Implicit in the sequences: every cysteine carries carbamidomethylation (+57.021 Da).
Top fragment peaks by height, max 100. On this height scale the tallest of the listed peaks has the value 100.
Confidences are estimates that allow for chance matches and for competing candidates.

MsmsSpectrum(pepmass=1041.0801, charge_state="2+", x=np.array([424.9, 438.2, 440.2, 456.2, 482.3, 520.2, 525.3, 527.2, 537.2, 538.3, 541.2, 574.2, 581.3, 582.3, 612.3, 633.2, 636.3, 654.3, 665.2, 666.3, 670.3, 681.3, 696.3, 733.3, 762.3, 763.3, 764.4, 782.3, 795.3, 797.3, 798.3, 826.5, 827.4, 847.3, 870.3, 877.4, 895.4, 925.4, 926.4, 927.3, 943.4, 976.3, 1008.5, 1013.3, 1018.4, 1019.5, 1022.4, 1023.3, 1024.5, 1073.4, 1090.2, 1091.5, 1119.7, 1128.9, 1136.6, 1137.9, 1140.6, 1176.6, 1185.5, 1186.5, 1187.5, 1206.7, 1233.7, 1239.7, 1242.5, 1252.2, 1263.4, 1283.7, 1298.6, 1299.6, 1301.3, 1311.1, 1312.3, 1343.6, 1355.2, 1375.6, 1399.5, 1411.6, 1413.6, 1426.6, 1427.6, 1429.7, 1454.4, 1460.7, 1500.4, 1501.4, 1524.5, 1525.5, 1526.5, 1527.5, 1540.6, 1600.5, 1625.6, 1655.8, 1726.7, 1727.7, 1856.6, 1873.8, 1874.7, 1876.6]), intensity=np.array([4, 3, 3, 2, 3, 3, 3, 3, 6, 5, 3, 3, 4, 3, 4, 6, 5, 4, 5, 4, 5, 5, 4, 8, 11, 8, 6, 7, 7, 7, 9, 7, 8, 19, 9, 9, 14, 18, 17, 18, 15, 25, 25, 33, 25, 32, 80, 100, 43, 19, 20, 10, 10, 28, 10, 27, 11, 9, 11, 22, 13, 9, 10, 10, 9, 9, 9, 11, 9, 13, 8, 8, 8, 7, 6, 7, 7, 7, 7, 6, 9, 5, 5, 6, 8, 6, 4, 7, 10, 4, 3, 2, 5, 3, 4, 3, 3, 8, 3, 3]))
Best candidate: TLAGLVVQLLQFQEDAFGK(+4.03) [high]
Mods: a SILAC label on K19
Calculated mass: 2080.1506 Da
Explained intensity: 21%
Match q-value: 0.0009
Organism: Homo sapiens
Order not shown by the fragments: T1-L5, A16-F17, G18-K19
What each peak is: 541.2 [y5], 670.3 [y6 +E], 798.3 [y7 +Q], 1073.4 [y9 +QF], 1186.5 [y10 +L], 1299.6 [y11 +L], 1427.6 [y12 +Q], 456.2 [b5], 654.3 [b7 +VV], 782.3 [b8 +Q], 895.4 [b9 +L], 1008.5 [b10 +L], 1136.6 [b11 +Q], 1283.7 [b12 +F], 1411.6 [b13 +Q], 1655.8 [b15 +ED], 1873.8 [b17 +AF], 927.3 [y8-H2O], 438.2 [b5-H2O], 636.3 [b7-H2O], 877.4 [b9-H2O], 527.2 [a6], 1187.5 [y10 isotope], 1874.7 [b17 isotope]

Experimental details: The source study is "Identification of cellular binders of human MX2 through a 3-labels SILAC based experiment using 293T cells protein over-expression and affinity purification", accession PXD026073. Organism: Homo sapiens. The study searches for cellular proteins that bind the interferon-induced antiviral protein MX2 in human 293T cells. Tagged MX2, MX1, the MX2 R11-13A mutant, GFP or GFP fused to the MX2 amino-terminal domain, or empty vector were over-expressed in cells labelled by 3-plex SILAC, affinity purified, pooled and compared by binding protein ratios. The protease used was trypsin. Tandem mass spectra were obtained on LTQ Orbitrap Velos. Low-resolution MS/MS; allow 0.5 m/z on fragment masses.